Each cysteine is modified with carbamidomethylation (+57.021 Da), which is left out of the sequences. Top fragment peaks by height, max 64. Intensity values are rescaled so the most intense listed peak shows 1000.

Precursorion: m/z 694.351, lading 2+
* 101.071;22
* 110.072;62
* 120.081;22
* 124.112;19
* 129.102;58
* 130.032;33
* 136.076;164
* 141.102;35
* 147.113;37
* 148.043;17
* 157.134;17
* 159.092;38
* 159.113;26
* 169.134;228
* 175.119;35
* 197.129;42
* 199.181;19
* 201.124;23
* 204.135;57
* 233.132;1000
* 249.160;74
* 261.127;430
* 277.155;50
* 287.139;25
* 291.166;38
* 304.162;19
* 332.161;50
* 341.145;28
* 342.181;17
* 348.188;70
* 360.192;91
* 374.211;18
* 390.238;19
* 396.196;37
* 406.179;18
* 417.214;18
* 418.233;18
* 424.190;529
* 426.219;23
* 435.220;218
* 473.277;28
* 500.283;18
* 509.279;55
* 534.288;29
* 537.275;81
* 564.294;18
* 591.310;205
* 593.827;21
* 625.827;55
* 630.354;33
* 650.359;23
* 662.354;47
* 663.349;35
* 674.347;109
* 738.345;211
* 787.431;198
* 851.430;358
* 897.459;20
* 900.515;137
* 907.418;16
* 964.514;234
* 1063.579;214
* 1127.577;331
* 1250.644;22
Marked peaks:
147.113 → y1
204.135 → y2
291.166 → y3
348.188 → y4
435.220 → y5
534.288 → y6
591.310 → y7
738.345 → y8
851.430 → y9
426.219 → y9^2
964.514 → y10
1127.577 → y11
564.294 → y11^2
261.127 → b2
424.190 → b3
537.275 → b4
650.359 → b5
129.102 → y1-H2O
417.214 → y5-H2O
674.347 → y8-CH4SO
787.431 → y9-CH4SO
900.515 → y10-CH4SO
1063.579 → y11-CH4SO
197.129 → b2-CH4SO
360.192 → b3-CH4SO
406.179 → b3-H2O
473.277 → b4-CH4SO
233.132 → a2
396.196 → a3
509.279 → a4
662.354 → prec-CH4SO^2
249.160 → IY-CO internal
277.155 → IY internal
374.211 → ILM[+15.9949] internal
390.238 → IYI internal
136.076 → Y immonium
Match: M[+15.9949]IYILM[+15.9949]GVSGSGK (0.99)
Modifications: oxidation on M1 and oxidation on M6
Molecular formula: C60H102N14O19S2
Calculated mass: 1386.6887 Da
Intensity explained: 84%
Bond coverage: 11 of 12
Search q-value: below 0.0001
From protein: Gluconokinase (gntK, Q0KCF1)
Organism: Cupriavidus necator
Observed mass: 1386.687 Da
Order not fixed by the main ion series: M1-I2

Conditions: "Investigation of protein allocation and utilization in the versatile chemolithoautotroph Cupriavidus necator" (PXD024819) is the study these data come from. Species: Cupriavidus necator H16. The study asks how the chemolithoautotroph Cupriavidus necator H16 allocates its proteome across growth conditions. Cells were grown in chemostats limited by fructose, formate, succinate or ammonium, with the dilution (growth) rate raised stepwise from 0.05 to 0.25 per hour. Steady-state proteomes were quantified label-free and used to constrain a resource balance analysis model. Conditions of this sample: strain: H16 (DSM 428); genome: GCA_000009285.2; material: whole cells; setting: chemostat steady state; medium: minimal medium, ammonium limitation (fructose carbon source); dilution rate: 0.20 per hour. Proteins were digested with trypsin. Instrument = Q Exactive HF; fragmentation = HCD.